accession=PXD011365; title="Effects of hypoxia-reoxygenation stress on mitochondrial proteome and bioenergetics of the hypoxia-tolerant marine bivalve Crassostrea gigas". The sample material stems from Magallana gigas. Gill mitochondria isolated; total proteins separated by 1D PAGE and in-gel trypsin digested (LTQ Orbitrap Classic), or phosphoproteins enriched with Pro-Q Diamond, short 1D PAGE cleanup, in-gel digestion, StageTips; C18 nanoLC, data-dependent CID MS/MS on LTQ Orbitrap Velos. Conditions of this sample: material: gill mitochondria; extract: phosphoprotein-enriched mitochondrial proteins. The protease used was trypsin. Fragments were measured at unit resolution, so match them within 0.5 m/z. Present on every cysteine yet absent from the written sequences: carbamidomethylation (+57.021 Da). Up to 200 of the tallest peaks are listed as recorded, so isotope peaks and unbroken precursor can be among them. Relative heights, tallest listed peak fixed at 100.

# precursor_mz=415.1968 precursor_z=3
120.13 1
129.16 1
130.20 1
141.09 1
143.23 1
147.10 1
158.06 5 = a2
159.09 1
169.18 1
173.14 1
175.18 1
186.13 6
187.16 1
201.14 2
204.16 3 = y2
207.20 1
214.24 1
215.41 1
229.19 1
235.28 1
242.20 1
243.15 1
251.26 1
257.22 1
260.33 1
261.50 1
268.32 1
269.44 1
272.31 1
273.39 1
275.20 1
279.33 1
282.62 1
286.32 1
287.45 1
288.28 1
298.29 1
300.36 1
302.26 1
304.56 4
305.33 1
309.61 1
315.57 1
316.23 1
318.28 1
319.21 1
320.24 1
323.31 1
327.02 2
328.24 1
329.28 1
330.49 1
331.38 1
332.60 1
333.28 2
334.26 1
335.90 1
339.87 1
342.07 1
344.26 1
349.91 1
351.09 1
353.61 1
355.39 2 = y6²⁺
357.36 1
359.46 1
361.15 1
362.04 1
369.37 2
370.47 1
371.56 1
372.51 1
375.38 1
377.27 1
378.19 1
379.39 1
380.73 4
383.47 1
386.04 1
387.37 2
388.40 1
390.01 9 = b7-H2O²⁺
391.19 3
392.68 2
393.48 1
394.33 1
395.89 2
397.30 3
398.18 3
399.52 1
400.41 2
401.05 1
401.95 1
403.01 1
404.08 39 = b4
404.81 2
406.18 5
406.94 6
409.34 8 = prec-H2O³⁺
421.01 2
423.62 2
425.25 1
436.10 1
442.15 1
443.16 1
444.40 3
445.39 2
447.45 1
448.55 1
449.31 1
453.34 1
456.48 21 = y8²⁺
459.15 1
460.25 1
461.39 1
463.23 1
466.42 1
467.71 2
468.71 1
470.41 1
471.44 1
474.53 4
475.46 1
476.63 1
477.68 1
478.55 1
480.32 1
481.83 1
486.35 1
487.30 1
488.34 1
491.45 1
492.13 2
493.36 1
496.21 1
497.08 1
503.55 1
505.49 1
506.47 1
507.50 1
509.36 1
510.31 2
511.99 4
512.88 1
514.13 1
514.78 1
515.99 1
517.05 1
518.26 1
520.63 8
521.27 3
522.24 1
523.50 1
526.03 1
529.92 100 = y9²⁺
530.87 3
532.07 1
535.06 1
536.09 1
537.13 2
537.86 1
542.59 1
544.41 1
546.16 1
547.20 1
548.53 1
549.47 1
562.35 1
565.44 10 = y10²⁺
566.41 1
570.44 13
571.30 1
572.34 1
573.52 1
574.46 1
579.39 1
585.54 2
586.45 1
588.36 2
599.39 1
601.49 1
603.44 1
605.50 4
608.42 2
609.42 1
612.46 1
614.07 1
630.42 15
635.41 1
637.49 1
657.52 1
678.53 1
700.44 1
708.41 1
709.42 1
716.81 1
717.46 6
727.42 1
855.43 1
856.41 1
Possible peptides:
#1 NAFAMFDKDGK [confident, 99%]
Formula: C55H82N14O17S | Monoisotopic mass: 1242.5703 Da | Intensity explained: 46% | Backbone bonds with an ion: 6 of 10 | Measured neutral mass: 1242.569 Da | Residues whose order the peaks leave open: F6-D9, G10-K11